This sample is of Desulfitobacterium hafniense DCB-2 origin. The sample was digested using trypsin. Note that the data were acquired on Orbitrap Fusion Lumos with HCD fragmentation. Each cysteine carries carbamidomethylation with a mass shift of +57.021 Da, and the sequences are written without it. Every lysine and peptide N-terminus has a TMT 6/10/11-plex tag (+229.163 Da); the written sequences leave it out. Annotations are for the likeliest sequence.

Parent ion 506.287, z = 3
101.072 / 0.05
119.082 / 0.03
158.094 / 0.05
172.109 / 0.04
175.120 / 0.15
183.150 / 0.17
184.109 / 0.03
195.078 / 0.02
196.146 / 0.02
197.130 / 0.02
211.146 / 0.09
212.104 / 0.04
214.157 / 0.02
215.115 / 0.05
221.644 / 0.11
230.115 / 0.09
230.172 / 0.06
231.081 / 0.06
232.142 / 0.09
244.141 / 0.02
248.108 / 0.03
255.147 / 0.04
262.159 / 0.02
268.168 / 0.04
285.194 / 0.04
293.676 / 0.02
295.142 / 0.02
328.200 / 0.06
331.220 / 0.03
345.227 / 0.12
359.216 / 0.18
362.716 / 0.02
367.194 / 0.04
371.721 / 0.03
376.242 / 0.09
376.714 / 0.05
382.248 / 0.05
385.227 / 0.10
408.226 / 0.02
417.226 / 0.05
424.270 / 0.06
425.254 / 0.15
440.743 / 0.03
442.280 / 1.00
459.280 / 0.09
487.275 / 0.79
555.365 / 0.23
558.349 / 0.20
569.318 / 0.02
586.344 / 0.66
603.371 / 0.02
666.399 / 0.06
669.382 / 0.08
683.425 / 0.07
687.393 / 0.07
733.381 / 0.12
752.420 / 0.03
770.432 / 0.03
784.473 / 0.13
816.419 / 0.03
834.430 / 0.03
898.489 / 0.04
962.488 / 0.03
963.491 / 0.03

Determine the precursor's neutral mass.
1515.839 Da, found by subtracting 1.00728 from the m/z and multiplying the difference by 3.

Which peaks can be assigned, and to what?
y1 (175.120) | y2 (232.142) | y3 (345.227) | y4 (442.280) | y4++ (221.644) | y5 (555.365) | y6 (683.425) | y7 (784.473) | b1 (359.216) | b2 (487.275) | b3 (586.344) | b4 (733.381) | b5 (834.430) | b6 (962.488) | y1-NH3 (158.094) | y2-NH3 (215.115) | y3-NH3 (328.200) | y4-H2O (424.270) | y4-NH3 (425.254) | y6-NH3 (666.399) | b3-NH3 (569.318) | b4-CH4SO (669.382) | b5-CH4SO (770.432) | b5-H2O (816.419) | b6-CH4SO (898.489) | a1 (331.220) | a2 (459.280) | a3 (558.349) | internal IP-CO (183.150) | internal IP (211.146) | internal TQ-H2O (212.104) | internal TQ (230.115) | internal PLG (268.168) | immonium Q (101.072) | tag ion (230.172) | b6 13C (963.491)

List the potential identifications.
EQVM[Oxidation]TQIPLGR
Certainty: very high